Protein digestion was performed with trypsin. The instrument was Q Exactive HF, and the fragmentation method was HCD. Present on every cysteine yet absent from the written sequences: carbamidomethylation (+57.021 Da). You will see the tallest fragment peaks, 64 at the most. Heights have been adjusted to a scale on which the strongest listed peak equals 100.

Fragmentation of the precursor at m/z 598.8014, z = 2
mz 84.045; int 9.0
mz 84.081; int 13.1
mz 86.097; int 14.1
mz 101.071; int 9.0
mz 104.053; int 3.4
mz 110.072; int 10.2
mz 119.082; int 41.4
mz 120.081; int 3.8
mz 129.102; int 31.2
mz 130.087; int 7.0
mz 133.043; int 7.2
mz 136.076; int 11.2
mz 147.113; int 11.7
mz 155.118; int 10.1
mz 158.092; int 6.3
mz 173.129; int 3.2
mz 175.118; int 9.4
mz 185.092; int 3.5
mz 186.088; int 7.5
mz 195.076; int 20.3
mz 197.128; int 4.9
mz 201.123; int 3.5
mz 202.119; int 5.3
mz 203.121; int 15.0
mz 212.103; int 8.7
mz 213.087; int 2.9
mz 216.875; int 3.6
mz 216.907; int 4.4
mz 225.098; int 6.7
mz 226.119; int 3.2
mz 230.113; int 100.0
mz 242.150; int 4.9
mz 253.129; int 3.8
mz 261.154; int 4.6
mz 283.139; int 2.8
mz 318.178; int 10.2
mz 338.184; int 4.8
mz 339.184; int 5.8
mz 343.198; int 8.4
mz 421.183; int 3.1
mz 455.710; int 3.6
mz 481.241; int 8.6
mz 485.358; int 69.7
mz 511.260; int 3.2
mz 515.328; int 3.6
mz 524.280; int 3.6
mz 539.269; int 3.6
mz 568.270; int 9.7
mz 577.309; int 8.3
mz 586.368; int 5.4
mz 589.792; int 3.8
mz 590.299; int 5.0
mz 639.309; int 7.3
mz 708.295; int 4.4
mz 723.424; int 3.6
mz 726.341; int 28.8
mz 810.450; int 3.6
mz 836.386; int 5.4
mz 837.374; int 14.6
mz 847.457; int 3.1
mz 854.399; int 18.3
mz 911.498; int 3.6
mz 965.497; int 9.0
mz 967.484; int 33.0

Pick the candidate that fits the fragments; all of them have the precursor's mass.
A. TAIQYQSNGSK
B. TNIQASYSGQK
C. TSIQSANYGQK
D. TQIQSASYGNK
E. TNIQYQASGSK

Result: D, TQIQSASYGNK.

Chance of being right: 0.99
Ion assignments:
* 84.045 = imm. Q-NH3
* 84.081 = imm. K-NH3
* 86.097 = imm. L/I
* 101.071 = imm. Q
* 129.102 = y1-H2O+
* 130.087 = y1-NH3+
* 136.076 = imm. Y
* 147.113 = y1+
* 202.119 = a2+
* 212.103 = b2-H2O+
* 213.087 = b2-NH3+
* 230.113 = b2+
* 242.150 = internal QI
* 261.154 = y2+
* 318.178 = y3+
* 343.198 = b3+
* 481.241 = y4+
* 539.269 = y10-H2O++
* 568.270 = y5+
* 589.792 = parent-H2O++
* 639.309 = y6+
* 726.341 = y7+
* 836.386 = y8-H2O+
* 837.374 = y8-NH3+
* 854.399 = y8+
* 967.484 = y9+